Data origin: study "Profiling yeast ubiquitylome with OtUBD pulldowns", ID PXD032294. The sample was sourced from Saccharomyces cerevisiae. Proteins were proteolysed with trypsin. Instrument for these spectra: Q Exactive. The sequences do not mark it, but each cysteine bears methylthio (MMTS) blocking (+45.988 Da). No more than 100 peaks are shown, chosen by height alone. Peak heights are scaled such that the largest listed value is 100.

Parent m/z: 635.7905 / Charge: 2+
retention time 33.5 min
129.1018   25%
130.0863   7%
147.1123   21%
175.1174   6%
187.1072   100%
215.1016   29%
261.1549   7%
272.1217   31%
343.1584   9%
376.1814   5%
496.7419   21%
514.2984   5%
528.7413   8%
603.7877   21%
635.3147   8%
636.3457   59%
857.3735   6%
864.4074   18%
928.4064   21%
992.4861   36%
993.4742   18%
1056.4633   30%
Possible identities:
#1 DVGAAM[+15.9949]DRYEK: 0.99
Modifications: oxidation on M6 | Elemental formula: C52H83N15O20S | Calculated mass: 1269.5660 Da | Share of listed intensity explained: 67% | Cleavages seen: 5 of 10 | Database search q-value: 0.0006 | Protein's organism: Saccharomyces cerevisiae | Precursor neutral mass: 1269.566 Da
Fragment annotation: 187.1072 a2 | 272.1217 b3 | 1056.4633 y9 | 215.1016 b2 | 129.1018 y1-H2O | 928.4064 y7 | 147.1123 y1 | 603.7877 prec-CH4SO++ | 496.7419 y9-CH4SO++ | 343.1584 b4 | 528.7413 y9++ | 130.0863 y1-NH3 | 857.3735 y6